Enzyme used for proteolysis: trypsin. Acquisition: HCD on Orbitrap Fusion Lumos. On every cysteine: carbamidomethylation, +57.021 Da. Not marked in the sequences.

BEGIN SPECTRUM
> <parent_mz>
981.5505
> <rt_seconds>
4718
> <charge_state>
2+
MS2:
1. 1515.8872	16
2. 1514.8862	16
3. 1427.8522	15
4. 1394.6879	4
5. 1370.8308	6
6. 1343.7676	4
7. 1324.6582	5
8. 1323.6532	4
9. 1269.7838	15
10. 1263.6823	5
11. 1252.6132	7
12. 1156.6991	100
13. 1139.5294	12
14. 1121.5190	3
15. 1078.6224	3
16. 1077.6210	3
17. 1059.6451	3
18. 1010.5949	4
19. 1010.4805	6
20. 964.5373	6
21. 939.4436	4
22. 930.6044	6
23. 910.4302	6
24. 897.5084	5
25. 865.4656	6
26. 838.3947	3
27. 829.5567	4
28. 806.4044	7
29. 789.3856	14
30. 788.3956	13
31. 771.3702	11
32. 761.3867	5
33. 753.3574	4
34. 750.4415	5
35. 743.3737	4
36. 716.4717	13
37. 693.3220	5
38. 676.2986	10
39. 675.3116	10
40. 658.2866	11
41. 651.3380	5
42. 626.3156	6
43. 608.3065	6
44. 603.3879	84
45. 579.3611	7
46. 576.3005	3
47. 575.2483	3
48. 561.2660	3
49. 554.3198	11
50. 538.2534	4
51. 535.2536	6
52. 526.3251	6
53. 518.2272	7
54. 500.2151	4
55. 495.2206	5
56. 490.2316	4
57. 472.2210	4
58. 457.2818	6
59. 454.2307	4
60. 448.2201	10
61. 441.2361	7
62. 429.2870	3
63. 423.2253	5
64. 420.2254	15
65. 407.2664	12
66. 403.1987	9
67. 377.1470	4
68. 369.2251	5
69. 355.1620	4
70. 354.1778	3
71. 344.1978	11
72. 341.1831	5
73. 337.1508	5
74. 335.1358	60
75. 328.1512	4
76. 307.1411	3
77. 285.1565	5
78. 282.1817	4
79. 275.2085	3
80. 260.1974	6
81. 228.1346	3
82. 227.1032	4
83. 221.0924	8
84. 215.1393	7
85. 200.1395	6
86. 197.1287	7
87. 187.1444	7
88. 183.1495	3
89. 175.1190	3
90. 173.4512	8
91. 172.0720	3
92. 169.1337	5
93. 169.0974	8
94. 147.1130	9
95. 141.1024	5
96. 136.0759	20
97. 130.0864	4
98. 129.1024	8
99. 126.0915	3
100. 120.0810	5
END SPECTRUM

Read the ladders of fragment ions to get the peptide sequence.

The precursor at m/z 981.5505 with charge 2+ has a neutral mass of 1961.086 Da.

y series (read from the C-terminus; start 19.018, water plus a proton):
y1 147.1130: +128.0952 = K
y2 260.1974: +113.0844 = L/I
y3 407.2664: +147.0690 = F
y5 603.3879: +196.1215 = a gap, perhaps P + V
y6 716.4717: +113.0838 = L/I
y7 829.5567: +113.0850 = L/I
y8 930.6044: +101.0477 = T
y9 1059.6451: +129.0407 = E
y10 1156.6991: +97.0540 = P
y11 1269.7838: +113.0847 = L/I
y12 1370.8308: +101.0470 = T
y13 1427.8522: +57.0214 = G
y14 1514.8862: +87.0340 = S
Intact peptide (MH+) less the final y ion: 447.21 = a gap (residues unknown)

b ladder as read from the N-terminus, with a proton (1.007) as the base:
b2 221.0924: +220.0851 = a gap, perhaps G + Y
b3 335.1358: +114.0434 = N
b4 448.2201: +113.0843 = L/I
b5 535.2536: +87.0335 = S
b7 693.3220: +158.0684 = a gap, perhaps A + S, or G + T
b8 806.4044: +113.0824 = L/I

Reading, N- to C-terminus: [220.0851 Da]NLSGTLPETLL[196.1215 Da]FLK (unresolved stretches are given as masses). L is written for L/I.

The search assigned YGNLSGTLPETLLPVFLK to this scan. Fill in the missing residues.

220.0851 = YG (calculated 220.085)
196.1215 = PV (calculated 196.121)
The peptide's calculated mass is 1961.087 Da.

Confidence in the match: near certain, 99%
Fragment assignments: 120.0810 -> Imm-F; 129.1024 -> y1-H2O; 130.0864 -> y1-NH3; 136.0759 -> Imm-Y; 147.1130 -> y1; 169.1337 -> PV-CO internal; 172.0720 -> GN internal; 187.1444 -> TL-CO internal; 197.1287 -> PV internal; 200.1395 -> NL-CO internal; 215.1393 -> TL internal; 221.0924 -> b2; 227.1032 -> PE internal; 228.1346 -> NL internal; 260.1974 -> y2; 285.1565 -> GNL internal; 307.1411 -> a3; 328.1512 -> PET internal; 335.1358 -> b3; 344.1978 -> PVF internal; 407.2664 -> y3; 420.2254 -> a4; 441.2361 -> TLPE internal; 448.2201 -> b4; 457.2818 -> LPVF internal; 518.2272 -> b5-NH3; 535.2536 -> b5; 554.3198 -> PETLL internal; 575.2483 -> b6-NH3; 603.3879 -> y5; 675.3116 -> b7-H2O; 676.2986 -> b7-NH3; 693.3220 -> b7; 716.4717 -> y6; 788.3956 -> b8-H2O; 789.3856 -> b8-NH3; 806.4044 -> b8; 829.5567 -> y7; 930.6044 -> y8; 1059.6451 -> y9; 1156.6991 -> y10; 1269.7838 -> y11; 1370.8308 -> y12; 1427.8522 -> y13; 1514.8862 -> y14; 1515.8872 -> y14 isotope